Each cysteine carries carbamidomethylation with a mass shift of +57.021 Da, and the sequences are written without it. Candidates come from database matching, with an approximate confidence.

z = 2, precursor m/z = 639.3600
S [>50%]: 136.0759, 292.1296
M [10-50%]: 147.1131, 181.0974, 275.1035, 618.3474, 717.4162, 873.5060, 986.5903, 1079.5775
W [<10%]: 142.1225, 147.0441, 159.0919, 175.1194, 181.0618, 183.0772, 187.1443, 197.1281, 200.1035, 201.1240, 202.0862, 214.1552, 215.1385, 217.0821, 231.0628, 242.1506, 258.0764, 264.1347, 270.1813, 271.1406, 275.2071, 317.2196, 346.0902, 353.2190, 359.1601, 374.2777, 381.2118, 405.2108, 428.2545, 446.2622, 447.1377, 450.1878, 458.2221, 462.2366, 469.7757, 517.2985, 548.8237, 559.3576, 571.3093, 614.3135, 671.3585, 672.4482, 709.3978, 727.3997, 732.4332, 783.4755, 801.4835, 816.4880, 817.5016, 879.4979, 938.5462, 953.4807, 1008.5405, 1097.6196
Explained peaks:
147.1131,y1+ +K
317.2196,y3+ +GI
446.2622,y4+ +E
517.2985,y5+ +A
618.3474,y6+ +T
717.4162,y7+ +V
816.4880,y8+ +V
873.5060,y9+ +G
986.5903,y10+ +L
292.1296,b2+ +YQ
405.2108,b3+ +L
462.2366,b4+ +G
428.2545,y4-H2O+
1097.6196,y11-NH3+
548.8237,y11-H2O++
275.1035,b2-NH3+
264.1347,a2+
201.1240,internal VT
214.1552,internal QL-CO
242.1506,internal QL
270.1813,internal LGV
359.1601,internal TAEG
136.0759,Y immonium
Peptide call: YQLGVVTAEGIK
P(correct): 0.99
Next best: n/a
Modifications: none
Chemical formula: C58H96N14O18
Theoretical neutral mass: 1276.7027 Da
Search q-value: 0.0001
Protein's organism: Bombyx mori
Stretches of unproven order: Y1-Q2, G10-I11

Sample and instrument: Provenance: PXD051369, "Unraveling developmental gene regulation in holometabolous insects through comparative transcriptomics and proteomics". Derived from Bombyx mori. Developmental time course of the silkworm Bombyx mori covering egg, larval, pupal and adult stages, profiled by paired proteomics and 3' RNA-seq from the same whole-animal samples. Five pooled replicates per timepoint were measured by label-free single-shot proteomics to characterise stage-specific protein dynamics and compare them with transcripts and with Drosophila melanogaster. The sample: material: whole animal; time: egg, freshly laid (white); stage: egg. Protein digestion was performed with trypsin. Setup: Orbitrap Exploris 480, HCD.